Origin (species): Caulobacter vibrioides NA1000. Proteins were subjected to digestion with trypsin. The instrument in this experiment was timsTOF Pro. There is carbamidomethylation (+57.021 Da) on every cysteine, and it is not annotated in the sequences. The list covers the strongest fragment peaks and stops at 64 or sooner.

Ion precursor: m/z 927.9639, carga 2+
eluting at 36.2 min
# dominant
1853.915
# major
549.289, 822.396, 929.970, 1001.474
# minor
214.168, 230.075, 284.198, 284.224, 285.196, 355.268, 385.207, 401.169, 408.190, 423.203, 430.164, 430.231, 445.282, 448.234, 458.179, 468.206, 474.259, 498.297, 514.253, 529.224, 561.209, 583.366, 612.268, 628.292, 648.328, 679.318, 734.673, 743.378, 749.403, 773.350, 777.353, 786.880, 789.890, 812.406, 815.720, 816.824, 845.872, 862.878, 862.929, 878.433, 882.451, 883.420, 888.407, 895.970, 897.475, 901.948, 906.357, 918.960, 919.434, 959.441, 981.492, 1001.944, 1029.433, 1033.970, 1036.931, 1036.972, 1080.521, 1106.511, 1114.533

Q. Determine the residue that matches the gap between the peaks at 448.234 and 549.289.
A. The gap amounts to 101.055; the matching residue is threonine (T) at residue mass 101.048.

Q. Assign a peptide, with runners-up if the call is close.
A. VIAVDDQAM(+15.99)FTVTDSVK [0.99]

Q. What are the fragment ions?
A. 284.198 b3, 401.169 internal AVDD, 430.231 y4-18, 448.234 y4, 498.297 b5, 549.289 y5, 679.318 y12^2, 749.403 y7, 777.353 y14-18^2, 812.406 b8, 878.433 y16^2, 918.960 parent-18^2, 919.434 parent-17^2, 959.441 b9, 1106.511 b10, 1114.533 y10

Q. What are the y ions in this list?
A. y4, y5, y7, y10, y12 and y16.